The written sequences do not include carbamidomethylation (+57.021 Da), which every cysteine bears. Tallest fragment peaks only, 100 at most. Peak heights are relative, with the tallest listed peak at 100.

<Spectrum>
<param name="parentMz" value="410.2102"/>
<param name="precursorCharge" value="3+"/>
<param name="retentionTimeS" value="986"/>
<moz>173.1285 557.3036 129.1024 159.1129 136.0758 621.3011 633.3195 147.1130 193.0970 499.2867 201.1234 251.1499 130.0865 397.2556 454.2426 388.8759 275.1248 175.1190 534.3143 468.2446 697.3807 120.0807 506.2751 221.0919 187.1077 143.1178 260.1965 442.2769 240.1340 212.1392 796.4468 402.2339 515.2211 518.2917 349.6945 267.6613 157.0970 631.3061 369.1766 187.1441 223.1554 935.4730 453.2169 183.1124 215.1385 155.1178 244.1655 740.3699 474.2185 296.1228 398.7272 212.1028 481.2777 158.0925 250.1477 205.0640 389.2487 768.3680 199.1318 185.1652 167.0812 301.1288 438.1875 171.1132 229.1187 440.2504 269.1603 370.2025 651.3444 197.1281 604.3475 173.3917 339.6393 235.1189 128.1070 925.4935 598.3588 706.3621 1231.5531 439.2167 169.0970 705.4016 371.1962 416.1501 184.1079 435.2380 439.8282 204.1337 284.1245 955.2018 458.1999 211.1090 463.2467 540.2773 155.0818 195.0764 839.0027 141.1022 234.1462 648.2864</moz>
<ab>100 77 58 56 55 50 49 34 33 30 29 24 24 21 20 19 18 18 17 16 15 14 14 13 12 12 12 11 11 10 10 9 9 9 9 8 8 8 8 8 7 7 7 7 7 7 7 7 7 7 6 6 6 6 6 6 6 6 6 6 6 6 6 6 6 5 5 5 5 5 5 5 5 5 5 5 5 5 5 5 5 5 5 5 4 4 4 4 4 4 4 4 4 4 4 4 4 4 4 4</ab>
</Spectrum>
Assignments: 147.1130 [y1 +K], 260.1965 [y2 +L], 397.2556 [y3 +H], 199.1318 [y3²⁺], 534.3143 [y4 +H], 267.6613 [y4²⁺], 697.3807 [y5 +Y], 796.4468 [y6 +V], 398.7272 [y6²⁺], 925.4935 [y7 +E], 463.2467 [y7²⁺], 205.0640 [b2 +M[Oxidation]G], 129.1024 [y1-H2O], 130.0865 [y1-NH3], 454.2426 [y7-H2O²⁺], 240.1340 [b3-CH4SO], 369.1766 [b4-CH4SO], 468.2446 [b5-CH4SO], 631.3061 [b6-CH4SO], 768.3680 [b7-CH4SO], 388.8759 [p-CH4SO³⁺], 136.0758 [Y immonium]
First choice: M[Oxidation]GVEVYHHLK [99%]
Modifications: oxidation on M1; Calculated monoisotopic mass: 1227.6070 Da; Error: +1.4 ppm; Explained intensity: 29%; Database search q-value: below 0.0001; Observed mass: 1227.609 Da; Order not shown by the fragments: M1-G2

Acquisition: Sample details: organism: human gut microbiota; material: fecal microbes (stool). For digestion, trypsin was used. Instrument: Orbitrap Fusion, HCD.